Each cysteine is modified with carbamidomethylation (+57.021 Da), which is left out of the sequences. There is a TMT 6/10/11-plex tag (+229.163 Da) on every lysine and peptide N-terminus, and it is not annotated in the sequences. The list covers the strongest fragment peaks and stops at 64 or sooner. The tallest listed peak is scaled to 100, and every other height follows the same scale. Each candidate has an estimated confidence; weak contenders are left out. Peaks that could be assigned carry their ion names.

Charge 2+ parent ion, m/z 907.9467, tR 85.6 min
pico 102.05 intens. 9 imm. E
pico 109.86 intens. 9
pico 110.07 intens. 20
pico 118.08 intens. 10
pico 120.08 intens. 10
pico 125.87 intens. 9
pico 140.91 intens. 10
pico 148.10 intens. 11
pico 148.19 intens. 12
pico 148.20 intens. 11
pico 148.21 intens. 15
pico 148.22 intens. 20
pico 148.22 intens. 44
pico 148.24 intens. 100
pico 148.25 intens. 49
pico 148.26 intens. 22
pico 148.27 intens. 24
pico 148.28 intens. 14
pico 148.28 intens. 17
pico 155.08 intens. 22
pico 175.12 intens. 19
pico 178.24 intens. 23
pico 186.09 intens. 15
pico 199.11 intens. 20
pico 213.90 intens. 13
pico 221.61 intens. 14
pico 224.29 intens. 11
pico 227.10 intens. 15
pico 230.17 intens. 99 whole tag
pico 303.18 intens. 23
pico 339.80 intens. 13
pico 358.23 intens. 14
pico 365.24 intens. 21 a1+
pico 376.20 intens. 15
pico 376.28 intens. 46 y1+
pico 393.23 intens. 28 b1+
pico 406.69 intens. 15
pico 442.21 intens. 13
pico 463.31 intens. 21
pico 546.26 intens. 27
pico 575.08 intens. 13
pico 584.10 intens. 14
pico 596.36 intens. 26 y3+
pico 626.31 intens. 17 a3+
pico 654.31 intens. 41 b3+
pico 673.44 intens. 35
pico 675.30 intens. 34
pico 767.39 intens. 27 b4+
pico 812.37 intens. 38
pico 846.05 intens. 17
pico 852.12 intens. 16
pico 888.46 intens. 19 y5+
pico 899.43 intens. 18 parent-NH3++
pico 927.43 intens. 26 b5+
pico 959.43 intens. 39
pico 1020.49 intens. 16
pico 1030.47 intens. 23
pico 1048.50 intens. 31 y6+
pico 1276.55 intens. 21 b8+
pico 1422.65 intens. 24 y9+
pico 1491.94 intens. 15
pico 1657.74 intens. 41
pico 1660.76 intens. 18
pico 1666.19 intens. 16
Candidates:
1) YTCICYEGYK (firm)
Modified residues: only the fixed ones; Theoretical neutral mass: 1813.8785 Da; Precursor error: +0.2 ppm; Explained intensity: 30%; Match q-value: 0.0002; Neutral mass: 1813.879 Da; Stretches of unproven order: T2-C3, Y6-E7

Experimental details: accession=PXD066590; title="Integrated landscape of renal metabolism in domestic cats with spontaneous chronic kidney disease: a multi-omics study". Organism of origin: Felis catus. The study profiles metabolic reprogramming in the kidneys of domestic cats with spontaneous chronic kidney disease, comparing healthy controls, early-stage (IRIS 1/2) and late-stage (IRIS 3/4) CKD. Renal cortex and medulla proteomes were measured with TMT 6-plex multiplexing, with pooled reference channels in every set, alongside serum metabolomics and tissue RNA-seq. The peptides come from proteins digested with trypsin. The spectra were recorded on Orbitrap Fusion Lumos.